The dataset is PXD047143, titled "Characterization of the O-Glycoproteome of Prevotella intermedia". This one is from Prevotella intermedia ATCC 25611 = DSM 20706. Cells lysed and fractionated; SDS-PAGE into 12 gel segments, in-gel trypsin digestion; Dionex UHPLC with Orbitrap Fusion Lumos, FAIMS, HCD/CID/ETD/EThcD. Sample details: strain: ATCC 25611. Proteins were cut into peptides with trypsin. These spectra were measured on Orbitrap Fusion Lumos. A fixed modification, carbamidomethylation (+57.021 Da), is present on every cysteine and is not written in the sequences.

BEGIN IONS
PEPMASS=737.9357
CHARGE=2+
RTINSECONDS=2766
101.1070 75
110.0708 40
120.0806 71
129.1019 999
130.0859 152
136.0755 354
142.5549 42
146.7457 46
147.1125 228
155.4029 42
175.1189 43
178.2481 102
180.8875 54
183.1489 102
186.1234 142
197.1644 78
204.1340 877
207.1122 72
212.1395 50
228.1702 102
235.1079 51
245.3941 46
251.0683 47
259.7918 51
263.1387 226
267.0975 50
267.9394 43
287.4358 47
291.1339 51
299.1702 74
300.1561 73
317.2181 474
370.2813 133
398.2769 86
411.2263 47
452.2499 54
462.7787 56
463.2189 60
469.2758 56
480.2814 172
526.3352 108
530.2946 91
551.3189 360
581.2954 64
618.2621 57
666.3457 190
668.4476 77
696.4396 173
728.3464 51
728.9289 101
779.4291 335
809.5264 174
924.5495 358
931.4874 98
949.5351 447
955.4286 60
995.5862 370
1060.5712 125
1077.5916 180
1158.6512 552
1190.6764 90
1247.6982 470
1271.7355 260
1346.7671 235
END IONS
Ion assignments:
| m/z | ion |
|---|---|
| 101.1070 | a1 |
| 129.1019 | y1-H2O |
| 130.0859 | y1-NH3 |
| 136.0755 | immonium Y |
| 147.1125 | y1 |
| 186.1234 | y2-H2O |
| 204.1340 | y2 |
| 207.1122 | AY-CO internal |
| 228.1702 | b2 |
| 235.1079 | AY internal |
| 299.1702 | GLQ internal |
| 300.1561 | IDA internal |
| 317.2181 | y3 |
| 370.2813 | a4 |
| 398.2769 | b4 |
| 462.7787 | b9++ |
| 463.2189 | IDAY internal |
| 480.2814 | y4 |
| 526.3352 | b5 |
| 530.2946 | y10-H2O++ |
| 551.3189 | y5 |
| 666.3457 | y6 |
| 668.4476 | a7 |
| 696.4396 | b7 |
| 728.9289 | precursor-H2O++ |
| 779.4291 | y7 |
| 809.5264 | b8 |
| 924.5495 | b9 |
| 949.5351 | y9 |
| 995.5862 | b10 |
| 1060.5712 | y10-NH3 |
| 1077.5916 | y10 |
| 1158.6512 | b11 |
| 1190.6764 | y11 |
| 1247.6982 | y12 |
| 1271.7355 | b12 |
| 1346.7671 | y13 |
ID: KVGLQGIIDAYLGK
Assignment confidence: 99%
Could also be: -
Theoretical neutral mass: 1473.8555 Da
Precursor error: +0.9 ppm
Intensity explained: 84%
Backbone bonds with an ion: 12 of 13
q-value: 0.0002
Termini: one end was not made by the enzyme
Order not fixed by the main ion series: G6-I7